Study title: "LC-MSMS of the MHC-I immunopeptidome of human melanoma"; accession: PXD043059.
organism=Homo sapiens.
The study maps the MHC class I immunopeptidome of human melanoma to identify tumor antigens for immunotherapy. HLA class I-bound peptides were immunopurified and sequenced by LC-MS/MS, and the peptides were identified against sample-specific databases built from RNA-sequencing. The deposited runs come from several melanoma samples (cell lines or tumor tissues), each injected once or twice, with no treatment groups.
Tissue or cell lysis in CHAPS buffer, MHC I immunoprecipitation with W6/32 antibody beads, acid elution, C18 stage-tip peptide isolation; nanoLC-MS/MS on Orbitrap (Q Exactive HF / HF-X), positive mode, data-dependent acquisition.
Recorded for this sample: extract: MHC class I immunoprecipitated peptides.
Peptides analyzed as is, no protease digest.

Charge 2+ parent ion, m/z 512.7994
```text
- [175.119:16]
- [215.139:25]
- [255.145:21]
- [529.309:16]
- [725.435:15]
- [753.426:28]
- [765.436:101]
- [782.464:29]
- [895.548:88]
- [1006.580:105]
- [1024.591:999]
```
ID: ELPRGSIPR
ID confidence: confident, 99%
Runners-up: none
Modified residues: none | Formula: C44H77N15O13 | Monoisotopic mass: 1023.5825 Da | Precursor mass error: +1.7 ppm | Explained intensity: 93% | Bonds covered: 5 of 8 | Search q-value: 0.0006 | Protein: DNA replication licensing factor MCM6 (MCM6, Q14566) | Protein positions: 214-222 | Observed mass: 1023.584 Da
Assigned peaks:
- y1, 175.119
- y5, 529.309
- y7, 782.464
- y8, 895.548
- b7, 753.426
- y2-NH3, 255.145
- y7-NH3, 765.436
- a2, 215.139
- a7, 725.435
- precursor, 1024.591